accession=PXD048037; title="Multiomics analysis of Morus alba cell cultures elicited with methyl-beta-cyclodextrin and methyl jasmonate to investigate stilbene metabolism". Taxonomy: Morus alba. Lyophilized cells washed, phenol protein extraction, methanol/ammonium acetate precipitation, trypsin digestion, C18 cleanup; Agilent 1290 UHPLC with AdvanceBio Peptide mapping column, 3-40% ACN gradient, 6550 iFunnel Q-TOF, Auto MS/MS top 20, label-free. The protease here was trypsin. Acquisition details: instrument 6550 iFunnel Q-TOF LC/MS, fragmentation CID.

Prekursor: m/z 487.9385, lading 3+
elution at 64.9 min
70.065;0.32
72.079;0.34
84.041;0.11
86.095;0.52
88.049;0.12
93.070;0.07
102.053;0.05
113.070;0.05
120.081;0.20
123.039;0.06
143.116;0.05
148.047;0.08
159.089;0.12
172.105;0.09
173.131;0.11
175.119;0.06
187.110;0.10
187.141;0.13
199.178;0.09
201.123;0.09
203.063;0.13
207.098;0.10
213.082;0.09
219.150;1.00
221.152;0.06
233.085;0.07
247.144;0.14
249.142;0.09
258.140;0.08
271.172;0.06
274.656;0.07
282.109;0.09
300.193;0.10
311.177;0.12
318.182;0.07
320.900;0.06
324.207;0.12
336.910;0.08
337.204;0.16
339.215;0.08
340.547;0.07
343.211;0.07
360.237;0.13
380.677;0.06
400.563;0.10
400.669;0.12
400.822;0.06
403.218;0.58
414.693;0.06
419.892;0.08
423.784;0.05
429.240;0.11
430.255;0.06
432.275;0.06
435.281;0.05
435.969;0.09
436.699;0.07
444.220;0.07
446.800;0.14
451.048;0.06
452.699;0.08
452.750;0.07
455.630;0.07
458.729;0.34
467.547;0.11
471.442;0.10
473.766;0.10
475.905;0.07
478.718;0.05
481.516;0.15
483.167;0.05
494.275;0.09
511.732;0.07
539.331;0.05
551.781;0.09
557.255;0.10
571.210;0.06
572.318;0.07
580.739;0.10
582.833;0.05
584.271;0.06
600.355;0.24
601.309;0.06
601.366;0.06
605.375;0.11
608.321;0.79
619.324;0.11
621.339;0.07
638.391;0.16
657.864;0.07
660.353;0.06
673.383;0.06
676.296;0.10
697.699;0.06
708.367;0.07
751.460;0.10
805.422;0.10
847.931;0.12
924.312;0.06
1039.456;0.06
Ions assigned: 219.150 a2, 608.321 y11(2+), 86.095 immonium L/I, 458.729 y8(2+), 72.079 immonium V, 70.065 immonium P, 120.081 immonium F, 247.144 b2, 360.237 y3, 159.089 immonium W, 300.193 internal VLS, 172.105 y3-NH3(2+), 551.781 y10(2+), 572.318 y5, 343.211 y3-NH3, 657.864 y12(2+), 175.119 y1
Best hit: FVLSVAWSPDGKR [fairly confident]
Modified residues: none
Share of listed intensity explained: 37%
Cleavages seen: 7 of 12
From protein: WD repeat-containing protein 61 (L484_027335, W9QJV4)
Position in protein: 160-172
Measured neutral mass: 1460.794 Da
Order not shown by the fragments: S4-V5, A6-S8, P9-D10, G11-K12